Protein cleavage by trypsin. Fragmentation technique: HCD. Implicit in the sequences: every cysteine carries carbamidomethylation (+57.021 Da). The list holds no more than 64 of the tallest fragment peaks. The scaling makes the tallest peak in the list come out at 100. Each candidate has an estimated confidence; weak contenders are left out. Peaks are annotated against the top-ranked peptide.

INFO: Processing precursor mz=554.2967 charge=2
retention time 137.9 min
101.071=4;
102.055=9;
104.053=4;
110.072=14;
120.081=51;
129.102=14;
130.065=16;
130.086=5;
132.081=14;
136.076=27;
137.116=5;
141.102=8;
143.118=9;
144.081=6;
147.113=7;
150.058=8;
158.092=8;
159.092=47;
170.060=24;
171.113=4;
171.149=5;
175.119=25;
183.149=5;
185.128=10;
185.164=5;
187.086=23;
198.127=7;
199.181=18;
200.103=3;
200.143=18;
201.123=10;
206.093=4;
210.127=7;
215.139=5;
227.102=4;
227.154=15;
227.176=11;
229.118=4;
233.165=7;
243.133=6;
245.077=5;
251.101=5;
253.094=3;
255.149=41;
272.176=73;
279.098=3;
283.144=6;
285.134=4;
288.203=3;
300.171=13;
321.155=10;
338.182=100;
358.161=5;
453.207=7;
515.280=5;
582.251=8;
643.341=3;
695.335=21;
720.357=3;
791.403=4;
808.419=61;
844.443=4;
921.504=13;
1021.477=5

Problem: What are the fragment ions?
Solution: y1 +R = 175.119, y2 +Y = 338.182, y3 +D = 453.207, y4 +E = 582.251, y5 +L = 695.335, y6 +L = 808.419, y7 +I = 921.504, b2 +WI = 300.171, y1-NH3 = 158.092, y2-NH3 = 321.155, a2 = 272.176, internal-IL-CO = 199.181, internal-LE-CO = 215.139, internal-IL = 227.176, internal-LE = 243.133, internal-ED = 245.077, internal-DY-CO = 251.101, internal-DY = 279.098, internal-LED = 358.161, immonium E = 102.055, immonium Y = 136.076, immonium W = 159.092

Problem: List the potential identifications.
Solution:
  WILLEDYR [near certain, 99%]

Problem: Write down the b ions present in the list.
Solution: b2.

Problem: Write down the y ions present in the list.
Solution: y1, y2, y3, y4, y5, y6 and y7.